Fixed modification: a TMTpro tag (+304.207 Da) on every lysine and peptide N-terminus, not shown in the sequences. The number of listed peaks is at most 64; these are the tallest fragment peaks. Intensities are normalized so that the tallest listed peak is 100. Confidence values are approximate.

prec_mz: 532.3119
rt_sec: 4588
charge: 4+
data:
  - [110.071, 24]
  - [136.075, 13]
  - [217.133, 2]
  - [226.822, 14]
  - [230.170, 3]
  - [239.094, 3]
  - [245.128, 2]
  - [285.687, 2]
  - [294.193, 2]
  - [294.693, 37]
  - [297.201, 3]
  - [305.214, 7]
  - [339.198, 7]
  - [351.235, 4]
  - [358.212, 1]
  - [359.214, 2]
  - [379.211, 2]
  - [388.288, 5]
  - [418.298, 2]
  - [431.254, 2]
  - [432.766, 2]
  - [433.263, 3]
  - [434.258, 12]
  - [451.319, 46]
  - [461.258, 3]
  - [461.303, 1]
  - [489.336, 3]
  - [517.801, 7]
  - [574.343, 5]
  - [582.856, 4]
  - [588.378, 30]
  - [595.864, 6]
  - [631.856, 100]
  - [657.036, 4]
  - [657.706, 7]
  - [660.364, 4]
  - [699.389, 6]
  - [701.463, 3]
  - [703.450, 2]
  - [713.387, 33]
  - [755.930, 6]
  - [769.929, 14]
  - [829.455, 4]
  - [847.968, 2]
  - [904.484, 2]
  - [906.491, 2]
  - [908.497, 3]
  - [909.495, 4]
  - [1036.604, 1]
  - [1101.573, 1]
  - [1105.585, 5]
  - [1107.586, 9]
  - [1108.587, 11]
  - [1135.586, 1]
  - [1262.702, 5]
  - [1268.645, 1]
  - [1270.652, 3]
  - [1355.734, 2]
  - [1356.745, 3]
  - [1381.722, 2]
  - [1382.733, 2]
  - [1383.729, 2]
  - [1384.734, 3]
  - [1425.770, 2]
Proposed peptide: ESRPFILDYLHK
Match confidence: 99%
Modifications: only the fixed ones
Formula: C87[13C]14H158N20[15N]4O25
Calculated monoisotopic mass: 2125.2181 Da
Mass error: +0.2 ppm
Share of listed intensity explained: 73%
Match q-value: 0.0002
Peaks accounted for:
m/z 110.07: H immonium
m/z 136.08: Y immonium
m/z 217.13: int(PF-CO)
m/z 245.13: int(PF)
m/z 294.69: y2++
m/z 305.21: cleaved tag
m/z 339.20: b3++
m/z 351.24: y3++
m/z 358.21: int(PFI)
m/z 379.21: b4-NH3++
m/z 432.77: y4++
m/z 434.26: b1+
m/z 451.32: y1+
m/z 461.26: b5++
m/z 517.80: b6++
m/z 574.34: b7++
m/z 588.38: y2+
m/z 631.86: b8++
m/z 660.36: b3-NH3+
m/z 701.46: y3+
m/z 713.39: b9++
m/z 769.93: b10++
m/z 829.46: b11-H2O++
m/z 904.48: b5-NH3+
m/z 1262.70: b8+
m/z 1425.77: b9+

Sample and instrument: Proteins were proteolysed with trypsin. The measurements were made on Orbitrap Fusion Lumos.